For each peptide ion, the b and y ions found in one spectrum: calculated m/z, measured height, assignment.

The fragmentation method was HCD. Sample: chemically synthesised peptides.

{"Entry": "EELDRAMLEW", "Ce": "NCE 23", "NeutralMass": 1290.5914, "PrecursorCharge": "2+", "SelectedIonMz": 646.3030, "MZ": [205.097,259.092,334.140,372.177,423.195,447.224,479.737,517.260,544.258,578.264,643.305,649.301,714.342,805.403,845.382,920.429,958.466,1033.514,1087.509], "abundance": [92,11,24,1,2,13,5,1,17,3,3,2,5,2,26,8,56,17,100], "ann": ["y1","b2","y2","b3","b7++","y3","b8++","y8++","b9++","y4","b5","y5","b6","y6","b7","y7","b8","y8","b9"]}

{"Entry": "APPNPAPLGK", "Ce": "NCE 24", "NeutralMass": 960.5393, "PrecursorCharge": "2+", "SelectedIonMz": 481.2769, "MZ": [169.097,204.134,266.150,380.193,397.232,414.271,445.758,548.283,582.361,696.404,793.457], "abundance": [49,2,2,8,28,7,99,2,21,5,100], "ann": ["b2","y2","b3","b4","y8++","y4","y9++","b6","y6","y7","y8"]}

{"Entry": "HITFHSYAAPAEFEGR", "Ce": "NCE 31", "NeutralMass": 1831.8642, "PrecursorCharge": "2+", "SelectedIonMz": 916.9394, "MZ": [175.119,232.140,251.150,352.198,361.183,499.266,508.251,514.751,636.325,663.317,667.810,708.331,723.357,741.344,791.868,805.384,848.410,876.421,886.421,947.458,957.458,1028.495,1110.521,1197.553,1325.627,1334.612,1481.681,1582.729], "abundance": [10,30,100,31,4,22,23,2,23,3,25,6,14,4,25,74,10,44,11,50,14,19,45,92,4,57,23,38], "ann": ["y1","y2","b2","b3","y3","b4","y4","b9++","b5","b12++","y12++","y6","b6","y13++","y14++","y7","y15++","y8","b7","y9","b8","b9","y10","y11","b12","y12","y13","y14"]}

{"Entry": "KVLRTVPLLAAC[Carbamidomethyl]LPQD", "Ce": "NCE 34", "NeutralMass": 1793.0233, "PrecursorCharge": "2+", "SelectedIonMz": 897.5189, "MZ": [262.103,359.156,454.308,472.240,497.356,510.850,546.369,581.887,598.404,661.902,697.472,718.445,907.609,1020.693,1091.730,1162.767,1322.798,1435.882], "abundance": [17,100,4,7,3,13,19,9,2,4,9,1,7,8,7,10,5,11], "ann": ["y2","y3","b8++","y4","b4","b9++","b10++","b11++","b5","b12++","b6","b13++","b8","b9","b10","b11","b12","b13"]}

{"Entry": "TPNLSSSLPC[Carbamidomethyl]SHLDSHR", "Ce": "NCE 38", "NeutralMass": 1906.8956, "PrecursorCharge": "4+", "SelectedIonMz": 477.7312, "MZ": [175.119,199.108,200.109,312.178,313.151,314.164,370.170,382.694,399.210,426.235,506.225,513.267,514.237,554.751,600.299,611.293,627.321,687.331,764.380,851.412,1011.443,1108.495], "abundance": [71,41,7,13,26,6,14,38,93,39,66,23,73,100,3,2,71,8,44,75,28,3], "ann": ["y1","b2","y3++","y2","b3","y5++","y9+++","y6++","y3","b4","y8++","b5","y4","y9++","b6","y10++","y5","b7","y6","y7","y8","y9"]}

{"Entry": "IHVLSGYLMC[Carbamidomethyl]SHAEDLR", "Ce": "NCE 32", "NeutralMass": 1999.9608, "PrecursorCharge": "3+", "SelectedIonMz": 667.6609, "MZ": [175.119,251.150,288.203,350.219,370.688,403.230,414.204,463.303,494.219,532.273,550.335,559.740,603.310,607.356,616.282,697.813,726.324,740.369,769.840,770.420,826.382,827.401,857.390,875.916,883.504,987.431,1014.544,1118.472,1231.556,1394.619,1451.641,1538.673], "abundance": [10,100,100,50,4,5,2,4,7,8,2,10,18,2,13,5,14,15,30,6,29,23,2,21,6,35,1,35,17,3,3,7], "ann": ["y1","b2","y2","b3","y6++","y3","y7++","b4","y8++","y4","b5","y9++","y5","b6","y10++","y11++","y12++","y6","y13++","b7","y14++","y7","b15++","y15++","b8","y8","b9","y9","y10","y11","y12","y13"]}

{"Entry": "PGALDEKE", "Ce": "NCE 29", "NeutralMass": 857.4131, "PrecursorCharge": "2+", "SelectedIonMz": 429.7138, "MZ": [148.060,155.081,226.119,276.155,339.203,356.187,405.198,454.230,520.225,583.272,633.309,704.346,711.367,761.368], "abundance": [30,30,40,25,25,10,45,70,23,19,17,26,17,100], "ann": ["y1","b2","b3","y2","b4","b7++","y3","b5","y4","b6","y5","y6","b7","y7"]}